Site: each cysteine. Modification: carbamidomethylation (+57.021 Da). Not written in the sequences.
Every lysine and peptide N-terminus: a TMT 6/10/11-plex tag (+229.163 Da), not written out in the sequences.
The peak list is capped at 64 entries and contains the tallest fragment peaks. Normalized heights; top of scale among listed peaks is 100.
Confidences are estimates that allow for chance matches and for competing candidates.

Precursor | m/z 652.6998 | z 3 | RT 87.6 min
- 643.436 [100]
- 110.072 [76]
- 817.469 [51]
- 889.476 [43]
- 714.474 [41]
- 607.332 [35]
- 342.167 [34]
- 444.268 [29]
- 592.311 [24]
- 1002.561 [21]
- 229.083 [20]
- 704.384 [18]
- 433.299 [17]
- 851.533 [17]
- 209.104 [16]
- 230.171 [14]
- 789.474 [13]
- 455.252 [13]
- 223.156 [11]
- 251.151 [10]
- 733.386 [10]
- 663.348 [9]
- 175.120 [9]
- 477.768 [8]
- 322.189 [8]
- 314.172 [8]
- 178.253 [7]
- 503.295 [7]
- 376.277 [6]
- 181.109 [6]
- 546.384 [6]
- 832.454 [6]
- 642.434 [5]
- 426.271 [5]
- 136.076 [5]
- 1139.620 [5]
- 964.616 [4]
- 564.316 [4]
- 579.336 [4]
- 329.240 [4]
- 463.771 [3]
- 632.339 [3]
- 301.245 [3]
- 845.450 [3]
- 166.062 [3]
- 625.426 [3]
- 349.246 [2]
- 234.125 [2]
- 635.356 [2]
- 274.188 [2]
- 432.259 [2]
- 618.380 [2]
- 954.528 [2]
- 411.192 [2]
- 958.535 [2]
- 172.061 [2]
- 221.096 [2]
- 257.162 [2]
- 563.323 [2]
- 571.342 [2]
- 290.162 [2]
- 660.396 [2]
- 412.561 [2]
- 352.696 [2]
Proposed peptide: VDYPLHIGVTEAGTVR (near certain)
Formula: C85[13C]4H143N22[15N]O26
Mass error: +4.9 ppm
Cleavages seen: 14 of 15
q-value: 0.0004
Organism: Desulfitobacterium hafniense
Measured neutral mass: 1955.078 Da
Order not fixed by the main ion series: G13-T14
Fragment assignments:
- 643.436 [100] [none]
- 110.072 [76] [immonium H]
- 817.469 [51] [b5]
- 889.476 [43] [y9]
- 714.474 [41] [none]
- 607.332 [35] [b3]
- 342.167 [34] [none]
- 444.268 [29] [b2]
- 592.311 [24] [none]
- 1002.561 [21] [y10]
- 229.083 [20] [none]
- 704.384 [18] [b4]
- 433.299 [17] [none]
- 851.533 [17] [none]
- 209.104 [16] [none]
- 230.171 [14] [whole tag]
- 789.474 [13] [a5]
- 455.252 [13] [none]
- 223.156 [11] [internal LH-CO]
- 251.151 [10] [internal LH]
- 733.386 [10] [y7]
- 663.348 [9] [none]
- 175.120 [9] [y1]
- 477.768 [8] [b6 2+]
- 322.189 [8] [none]
- 314.172 [8] [none]
- 178.253 [7] [none]
- 503.295 [7] [y5]
- 376.277 [6] [none]
- 181.109 [6] [none]
- 546.384 [6] [none]
- 832.454 [6] [y8]
- 642.434 [5] [none]
- 426.271 [5] [none]
- 136.076 [5] [immonium Y]
- 1139.620 [5] [y11]
- 964.616 [4] [none]
- 564.316 [4] [none]
- 579.336 [4] [a3]
- 329.240 [4] [b1]
- 463.771 [3] [none]
- 632.339 [3] [y6]
- 301.245 [3] [a1]
- 845.450 [3] [none]
- 166.062 [3] [none]
- 625.426 [3] [none]
- 349.246 [2] [none]
- 234.125 [2] [none]
- 635.356 [2] [none]
- 274.188 [2] [y2]
- 432.259 [2] [y4]
- 618.380 [2] [none]
- 954.528 [2] [b6]
- 411.192 [2] [none]
- 958.535 [2] [none]
- 172.061 [2] [none]
- 221.096 [2] [none]
- 257.162 [2] [y2-NH3]
- 563.323 [2] [none]
- 571.342 [2] [none]
- 290.162 [2] [none]
- 660.396 [2] [none]
- 412.561 [2] [none]
- 352.696 [2] [none]

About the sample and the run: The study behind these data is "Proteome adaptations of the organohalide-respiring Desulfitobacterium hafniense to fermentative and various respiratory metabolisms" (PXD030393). The sample under study is from Desulfitobacterium hafniense DCB-2. Experimental condition: strain: DCB-2; material: cells; extract: OFF-Gel peptide fraction; fraction: 04. Cleaved with trypsin. Mass spectrometer: Orbitrap Fusion Lumos. Fragmentation method: HCD.